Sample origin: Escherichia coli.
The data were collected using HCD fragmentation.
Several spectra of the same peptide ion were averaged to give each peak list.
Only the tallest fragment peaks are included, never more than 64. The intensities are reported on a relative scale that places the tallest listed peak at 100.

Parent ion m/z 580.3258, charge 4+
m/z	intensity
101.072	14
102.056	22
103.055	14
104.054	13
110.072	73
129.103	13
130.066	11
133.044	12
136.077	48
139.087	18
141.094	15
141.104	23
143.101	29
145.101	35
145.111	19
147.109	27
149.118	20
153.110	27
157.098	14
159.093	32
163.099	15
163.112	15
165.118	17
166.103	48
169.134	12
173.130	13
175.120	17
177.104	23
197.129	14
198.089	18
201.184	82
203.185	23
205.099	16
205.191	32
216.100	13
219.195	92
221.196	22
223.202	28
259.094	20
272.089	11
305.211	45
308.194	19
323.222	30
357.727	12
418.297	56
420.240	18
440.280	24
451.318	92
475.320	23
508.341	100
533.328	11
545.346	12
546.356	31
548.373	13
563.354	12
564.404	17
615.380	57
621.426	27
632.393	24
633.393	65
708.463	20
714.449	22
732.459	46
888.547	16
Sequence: [iTRAQ8plex]-LGASVVGFSDSANTSLGK[iTRAQ8plex]
Certainty: high, 99%
Modifications: an iTRAQ 8-plex tag on the N-terminus and an iTRAQ 8-plex tag on K18 | Backbone bonds with an ion: 10 of 17 | From protein: Aspartate carbamoyltransferase catalytic subunit (pyrB, P0A786) | Position in protein: 67-84 | Taxon: Escherichia coli | Stretches of unproven order: V6-G7, F8-T14
Peak assignments: 451.318 = y1+ +K[iTRAQ8plex]; 508.341 = y2+ +G; 621.426 = y3+ +L; 708.463 = y4+ +S; 418.297 = b1+ +[iTRAQ8plex]-L; 475.320 = b2+ +G; 546.356 = b3+ +A; 633.393 = b4+ +S; 732.459 = b5+ +V; 888.547 = b7+ +VG; 615.380 = b4-H2O+; 714.449 = b5-H2O+; 198.089 = int GAS-H2O; 216.100 = int GAS; 305.211 = intact tag